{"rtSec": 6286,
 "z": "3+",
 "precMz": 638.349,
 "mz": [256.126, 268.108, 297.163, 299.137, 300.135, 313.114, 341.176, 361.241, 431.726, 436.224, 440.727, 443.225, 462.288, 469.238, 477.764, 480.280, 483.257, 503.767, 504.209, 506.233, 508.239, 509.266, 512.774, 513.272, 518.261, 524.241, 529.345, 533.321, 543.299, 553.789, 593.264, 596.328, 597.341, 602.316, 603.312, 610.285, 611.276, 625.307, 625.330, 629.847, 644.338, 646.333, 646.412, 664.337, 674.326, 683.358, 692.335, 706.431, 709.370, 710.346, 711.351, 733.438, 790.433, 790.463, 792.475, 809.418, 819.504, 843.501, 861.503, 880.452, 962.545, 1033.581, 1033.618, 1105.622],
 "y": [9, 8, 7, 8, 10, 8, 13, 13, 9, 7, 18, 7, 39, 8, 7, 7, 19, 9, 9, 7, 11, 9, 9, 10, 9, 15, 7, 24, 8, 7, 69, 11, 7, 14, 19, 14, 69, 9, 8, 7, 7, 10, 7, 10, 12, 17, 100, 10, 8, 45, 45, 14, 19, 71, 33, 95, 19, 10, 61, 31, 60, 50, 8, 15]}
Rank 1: HEVSASVVAATAGSIATTIK (almost certain, 99%)
Modifications: none; Monoisotopic mass: 1912.0266 Da; Intensity explained: 62%; Bonds covered: 13 of 19; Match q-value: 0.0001
Annotated peaks:
361.241: y3
431.726: b9-H2O++
440.727: b9++
462.288: y4
506.233: b5-H2O
524.241: b5
533.321: y5
593.264: b6-H2O
611.276: b6
625.307: b14-H2O++
646.412: y6
692.335: b7-H2O
710.346: b7
733.438: y7
790.463: y8
809.418: b8
843.501: y9-H2O
861.503: y9
880.452: b9
962.545: y10
1033.581: y11

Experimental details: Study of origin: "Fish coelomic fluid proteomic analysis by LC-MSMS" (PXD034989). The digestion used trypsin. Spectrometer: timsTOF Pro.